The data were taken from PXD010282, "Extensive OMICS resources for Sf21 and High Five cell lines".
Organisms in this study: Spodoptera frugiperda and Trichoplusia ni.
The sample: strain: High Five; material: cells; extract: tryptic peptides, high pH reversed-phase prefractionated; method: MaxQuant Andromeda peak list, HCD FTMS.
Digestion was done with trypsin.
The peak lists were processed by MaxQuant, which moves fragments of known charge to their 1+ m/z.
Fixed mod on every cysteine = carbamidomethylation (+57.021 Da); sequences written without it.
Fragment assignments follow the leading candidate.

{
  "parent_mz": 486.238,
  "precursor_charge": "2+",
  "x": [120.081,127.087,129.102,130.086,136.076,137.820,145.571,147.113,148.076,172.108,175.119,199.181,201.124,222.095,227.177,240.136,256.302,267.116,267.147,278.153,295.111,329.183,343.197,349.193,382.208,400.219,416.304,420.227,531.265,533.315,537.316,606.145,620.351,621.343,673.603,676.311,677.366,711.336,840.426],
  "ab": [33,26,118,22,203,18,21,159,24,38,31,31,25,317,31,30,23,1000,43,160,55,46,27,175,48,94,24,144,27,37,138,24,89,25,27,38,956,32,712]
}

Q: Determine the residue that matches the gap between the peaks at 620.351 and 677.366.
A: Gap 57.015: glycine (G), residue mass 57.021.

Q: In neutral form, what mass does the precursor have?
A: Multiplying (m/z − 1.00728) by 2 gives a neutral mass of 970.461 Da.

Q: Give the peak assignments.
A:
267.116 → a(2)
677.366 → y(7)
840.426 → y(8)
136.076 → Imm-Y
349.193 → y(3)
278.153 → y(2)
147.113 → y(1)
420.227 → y(4)
129.102 → y(1)-H2O
620.351 → y(6)
295.111 → b(2)
329.183 → internal-GSLA
676.311 → b(7)-H2O
533.315 → y(5)
343.197 → internal-SLAA
201.124 → internal-SL
130.086 → y(1)-NH3

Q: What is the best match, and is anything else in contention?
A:
#1 MYGSLAAMK (99%)

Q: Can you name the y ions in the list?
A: y1, y2, y3, y4, y5, y6, y7 and y8.

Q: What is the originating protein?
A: Mitochondrial import inner membrane translocase subunit Tim17-B-like (LOC113496577, A0A7E5VTQ1, Trichoplusia ni), residues 48 to 56; the same sequence is also encoded elsewhere (other genes: 1).